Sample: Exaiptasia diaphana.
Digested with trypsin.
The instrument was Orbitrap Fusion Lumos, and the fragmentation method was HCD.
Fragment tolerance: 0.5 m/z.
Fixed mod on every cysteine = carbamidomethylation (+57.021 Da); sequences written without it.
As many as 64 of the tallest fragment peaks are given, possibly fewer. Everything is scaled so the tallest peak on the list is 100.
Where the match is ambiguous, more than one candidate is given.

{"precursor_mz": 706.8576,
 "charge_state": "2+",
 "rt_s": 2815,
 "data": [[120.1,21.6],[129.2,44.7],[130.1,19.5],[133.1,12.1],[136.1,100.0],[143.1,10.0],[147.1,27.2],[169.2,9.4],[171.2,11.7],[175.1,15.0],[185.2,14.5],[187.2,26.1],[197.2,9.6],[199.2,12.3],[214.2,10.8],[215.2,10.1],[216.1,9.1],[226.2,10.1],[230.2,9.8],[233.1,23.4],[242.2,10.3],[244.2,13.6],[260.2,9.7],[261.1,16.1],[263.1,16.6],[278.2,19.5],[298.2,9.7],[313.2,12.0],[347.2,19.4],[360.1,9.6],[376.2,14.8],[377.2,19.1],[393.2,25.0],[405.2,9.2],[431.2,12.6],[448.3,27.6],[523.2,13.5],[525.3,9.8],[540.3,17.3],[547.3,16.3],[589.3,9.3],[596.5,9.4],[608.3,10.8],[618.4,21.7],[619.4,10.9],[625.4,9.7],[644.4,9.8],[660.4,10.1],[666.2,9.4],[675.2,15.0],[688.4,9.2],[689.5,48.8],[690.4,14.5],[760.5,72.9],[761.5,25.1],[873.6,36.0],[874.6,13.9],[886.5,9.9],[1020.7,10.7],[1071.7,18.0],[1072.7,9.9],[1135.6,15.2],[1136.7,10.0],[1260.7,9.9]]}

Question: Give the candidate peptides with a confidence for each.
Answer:
#1 YNDM[Oxidation]IAAAVTSLK (99%)

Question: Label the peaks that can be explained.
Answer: 147.1 y(1); 347.2 y(3); 448.3 y(4); 547.3 y(5); 618.4 y(6); 689.5 y(7); 760.5 y(8); 873.6 y(9); 1020.7 y(10); 1135.6 y(11); 278.2 b(2); 393.2 b(3); 540.3 b(4); 129.2 y(1)-H2O; 242.2 y(2)-H2O; 261.1 b(2)-NH3; 376.2 b(3)-NH3; 523.2 b(4)-NH3; 260.2 b(2)-H2O or y(2); 625.4 y(12)²⁺ or a(5); 619.4 y(6) iso1; 690.4 y(7) iso1; 761.5 y(8) iso1; 874.6 y(9) iso1; 1136.7 y(11) iso1

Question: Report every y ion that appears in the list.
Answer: y1, y3, y4, y5, y6, y7, y8, y9, y10 and y11.